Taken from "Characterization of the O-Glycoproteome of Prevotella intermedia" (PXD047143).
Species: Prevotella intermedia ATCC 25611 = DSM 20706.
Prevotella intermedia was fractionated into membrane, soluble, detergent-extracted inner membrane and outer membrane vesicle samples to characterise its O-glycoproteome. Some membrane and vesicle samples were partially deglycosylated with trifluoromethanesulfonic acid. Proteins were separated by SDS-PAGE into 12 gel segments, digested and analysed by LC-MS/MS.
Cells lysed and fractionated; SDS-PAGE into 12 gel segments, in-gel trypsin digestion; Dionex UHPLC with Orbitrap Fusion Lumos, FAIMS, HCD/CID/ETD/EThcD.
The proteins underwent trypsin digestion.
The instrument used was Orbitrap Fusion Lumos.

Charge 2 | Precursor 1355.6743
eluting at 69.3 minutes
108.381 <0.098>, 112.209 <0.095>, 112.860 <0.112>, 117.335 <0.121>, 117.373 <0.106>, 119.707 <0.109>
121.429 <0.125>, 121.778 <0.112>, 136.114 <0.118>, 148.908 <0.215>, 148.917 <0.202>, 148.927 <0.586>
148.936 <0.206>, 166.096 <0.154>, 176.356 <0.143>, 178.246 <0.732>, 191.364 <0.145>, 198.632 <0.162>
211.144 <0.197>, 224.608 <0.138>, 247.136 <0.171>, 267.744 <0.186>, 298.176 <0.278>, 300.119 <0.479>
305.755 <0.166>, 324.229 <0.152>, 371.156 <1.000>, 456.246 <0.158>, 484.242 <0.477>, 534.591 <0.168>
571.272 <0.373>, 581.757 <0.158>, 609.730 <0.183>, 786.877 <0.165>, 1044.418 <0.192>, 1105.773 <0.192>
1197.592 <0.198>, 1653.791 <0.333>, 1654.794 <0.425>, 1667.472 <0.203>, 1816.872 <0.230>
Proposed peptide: [+26.0157]-SADAISPLIYPDLMNDNGFATALFK, weak, 40%
Observed mass: 2709.334 Da
Fragment assignments: b4+ at 371.156, b3+ at 300.119, b5+ at 484.242, y15+ 13C at 1654.794, b6+ at 571.272, y15+ at 1653.791, internal ISP at 298.176, y16+ at 1816.872, y11+ at 1197.592, a5+ at 456.246, internal PLI at 324.229